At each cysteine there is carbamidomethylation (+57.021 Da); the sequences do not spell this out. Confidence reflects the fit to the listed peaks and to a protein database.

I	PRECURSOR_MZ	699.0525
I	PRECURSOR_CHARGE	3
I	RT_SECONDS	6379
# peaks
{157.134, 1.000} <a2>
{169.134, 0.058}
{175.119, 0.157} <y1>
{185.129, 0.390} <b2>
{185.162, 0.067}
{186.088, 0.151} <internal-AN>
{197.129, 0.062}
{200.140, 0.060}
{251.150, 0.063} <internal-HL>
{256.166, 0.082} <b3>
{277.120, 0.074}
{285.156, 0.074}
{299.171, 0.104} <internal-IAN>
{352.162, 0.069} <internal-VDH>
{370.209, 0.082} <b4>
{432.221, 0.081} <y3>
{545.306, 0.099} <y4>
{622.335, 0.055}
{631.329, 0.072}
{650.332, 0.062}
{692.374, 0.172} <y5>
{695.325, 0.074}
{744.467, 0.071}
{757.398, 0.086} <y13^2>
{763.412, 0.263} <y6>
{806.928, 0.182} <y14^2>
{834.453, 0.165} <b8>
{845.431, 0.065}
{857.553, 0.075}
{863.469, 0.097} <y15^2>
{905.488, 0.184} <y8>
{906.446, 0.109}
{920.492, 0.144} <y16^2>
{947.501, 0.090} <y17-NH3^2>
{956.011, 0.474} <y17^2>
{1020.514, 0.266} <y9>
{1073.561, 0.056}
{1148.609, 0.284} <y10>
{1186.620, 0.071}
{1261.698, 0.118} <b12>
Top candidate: AIANIVDHLKDAAAFIQER (99%)
Modified residues: none | Formula: C93H151N27O28 | Theoretical neutral mass: 2094.1222 Da | Precursor error: +6.4 ppm | Backbone bonds with an ion: 15 of 18 | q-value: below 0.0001 | Observed mass: 2094.136 Da

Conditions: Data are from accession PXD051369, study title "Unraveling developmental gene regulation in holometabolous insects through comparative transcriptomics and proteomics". The sample analysed here came from Bombyx mori. The sample: material: whole animal; time: pupa, day 3 post-pupation; stage: pupa. The sample was digested using trypsin. Fragment spectra were generated by HCD and measured on Orbitrap Exploris 480.